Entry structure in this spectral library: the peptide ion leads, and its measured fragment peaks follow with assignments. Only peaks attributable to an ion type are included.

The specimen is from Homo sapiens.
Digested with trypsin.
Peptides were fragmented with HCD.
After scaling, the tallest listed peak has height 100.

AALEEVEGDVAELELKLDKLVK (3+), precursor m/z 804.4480
102.056, 28.44 [immonium E]
115.087, 36.40 [a2+]
129.103, 100.00 [y1-H2O+]
130.087, 23.06 [y1-NH3+]
143.082, 41.02 [b2+]
147.113, 36.57 [y1+]
246.181, 26.61 [y2+]
256.166, 37.11 [b3+]
272.125, 22.14 [int GDV]
284.088, 22.61 [int EGD-H2O]
302.099, 33.47 [int EGD]
314.172, 16.74 [int ALE]
340.150, 20.91 [int EEV-H2O]
357.213, 16.58 [a4+]
358.162, 13.23 [int EEV]
372.176, 34.52 [int LEE]
385.210, 18.58 [b4+]
401.166, 27.10 [int VEGD]
487.361, 22.16 [y4+]
602.391, 12.60 [y5+]
697.469, 12.56 [y6-H2O+]
715.472, 18.75 [y6+]
835.498, 17.47 [y15++]
843.560, 16.91 [y7+]
900.010, 13.45 [y16++]
956.648, 19.49 [y8+]
1085.705, 22.16 [y9+]
1198.783, 19.79 [y10+]
1327.834, 13.88 [y11+]
1398.864, 21.88 [y12+]
Conf.: confident

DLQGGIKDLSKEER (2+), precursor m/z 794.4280
143.119, 11.82 [int GI-CO]
171.114, 15.33 [int GI]
175.120, 60.72 [y1+]
201.125, 50.54 [a2+]
228.136, 20.56 [int GGI]
229.119, 11.72 [b2+]
304.165, 64.28 [y2+]
357.180, 12.27 [b3+]
471.222, 46.02 [b5+]
561.301, 11.55 [y4+]
587.832, 13.99 [y10++]
616.343, 70.25 [y11++]
648.337, 14.57 [y5+]
671.365, 34.42 [y12-H2O++]
671.857, 95.64 [y12-NH3++]
680.373, 51.42 [y12++]
736.914, 69.30 [y13++]
761.423, 54.17 [y6+]
785.422, 68.15 [precursor-H2O++]
785.923, 80.93 [precursor-NH3++]
827.433, 14.17 [b8+]
876.451, 73.24 [y7+]
1004.548, 83.00 [y8+]
1174.660, 38.71 [y10+]
1231.677, 100.00 [y11+]
Conf.: confident

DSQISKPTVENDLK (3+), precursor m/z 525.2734
101.071, 27.17 [immonium Q]
102.055, 13.45 [immonium E]
129.102, 100.00 [y1-H2O+]
130.086, 19.71 [y1-NH3+]
147.113, 31.13 [y1+]
175.071, 18.69 [a2+]
185.056, 9.79 [b2-H2O+]
203.066, 8.29 [b2+]
260.197, 20.64 [y2+]
313.116, 9.16 [b3-H2O+]
331.125, 5.94 [b3+]
458.242, 6.20 [y8++]
489.267, 5.88 [y4+]
618.309, 7.07 [y5+]
656.289, 10.39 [int PTVEND]
717.375, 7.24 [y6+]
818.421, 5.98 [y7+]
915.475, 41.24 [y8+]
Conf.: confident

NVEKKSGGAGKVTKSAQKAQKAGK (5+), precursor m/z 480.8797
102.055, 4.47 [immonium E]
129.102, 100.00 [y1-H2O+]
130.087, 4.69 [y1-NH3+]
147.113, 4.36 [y1+]
186.124, 61.56 [a2+]
202.081, 2.99 [int SGG]
204.135, 4.86 [y2+]
214.119, 11.25 [b2+]
275.170, 5.22 [y3+]
403.266, 3.74 [y4+]
508.796, 13.46 [y10++]
531.323, 3.63 [y5+]
572.835, 11.87 [y11++]
601.344, 13.50 [y19+++]
602.362, 17.00 [y6+]
623.372, 4.72 [y12++]
644.042, 10.67 [y20+++]
672.903, 11.94 [y13++]
730.457, 4.23 [y7+]
765.448, 3.11 [y15++]
Conf.: confident

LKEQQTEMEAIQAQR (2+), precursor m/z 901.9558
101.072, 7.08 [immonium Q]
102.056, 7.19 [immonium E]
175.120, 49.55 [y1+]
240.098, 20.83 [int EQ-H2O]
242.187, 53.83 [b2+]
258.109, 13.82 [int EQ]
303.177, 22.28 [y2+]
313.188, 7.67 [int AIQ]
353.219, 17.99 [b3-H2O+]
371.229, 45.24 [b3+]
374.216, 31.39 [y3+]
499.292, 6.79 [b4+]
502.274, 64.19 [y4+]
615.359, 38.82 [y5+]
686.395, 81.76 [y6+]
708.342, 14.63 [y12-NH3++]
815.441, 52.56 [y7+]
845.424, 16.82 [y14++]
893.445, 15.03 [precursor-NH3++]
946.477, 71.17 [y8+]
1057.506, 6.47 [y9-H2O+]
1075.521, 61.82 [y9+]
1176.570, 100.00 [y10+]
1287.601, 26.21 [y11-NH3+]
1304.630, 52.36 [y11+]
1415.660, 25.97 [y12-NH3+]
1432.690, 40.32 [y12+]
1544.709, 13.43 [y13-NH3+]
1561.731, 43.16 [y13+]
Conf.: confident

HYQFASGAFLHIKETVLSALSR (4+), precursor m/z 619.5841
102.056, 4.10 [immonium E]
110.072, 100.00 [immonium H]
120.081, 82.08 [immonium F]
131.082, 6.03 [int AS-CO]
136.076, 21.11 [immonium Y]
158.092, 7.65 [y1-NH3+]
159.077, 4.82 [int AS]
173.129, 14.05 [int TV-CO]
175.119, 23.02 [y1+]
183.113, 4.24 [int TV-H2O]
201.124, 10.16 [int TV]
223.156, 13.45 [int LH-CO]
245.124, 14.83 [y2-NH3+]
251.150, 19.18 [int LH]
254.151, 5.35 [int LSA-H2O]
262.151, 9.93 [y2+]
272.160, 5.88 [int LSA]
273.135, 27.17 [a2+]
276.134, 4.30 [int QF]
292.129, 8.91 [int YQ]
301.129, 39.21 [b2+]
358.209, 4.81 [y3-NH3+]
375.236, 18.82 [y3+]
398.218, 7.06 [int FLH]
411.178, 31.67 [b3-H2O+]
429.189, 18.14 [b3+]
446.273, 28.59 [y4+]
515.293, 6.82 [y5-H2O+]
533.305, 98.58 [y5+]
548.264, 4.93 [a4+]
576.257, 18.96 [b4+]
628.379, 4.90 [y6-H2O+]
630.299, 7.46 [b11++]
646.388, 60.69 [y6+]
647.290, 8.86 [b5+]
686.840, 3.98 [b12++]
745.460, 5.48 [y7+]
791.342, 10.38 [b7+]
846.504, 8.53 [y8+]
862.384, 15.43 [b8+]
975.547, 7.67 [y9+]
1009.451, 8.81 [b9+]
1103.641, 14.45 [y10+]
1122.541, 11.66 [b10+]
1216.733, 6.64 [y11+]
Conf.: confident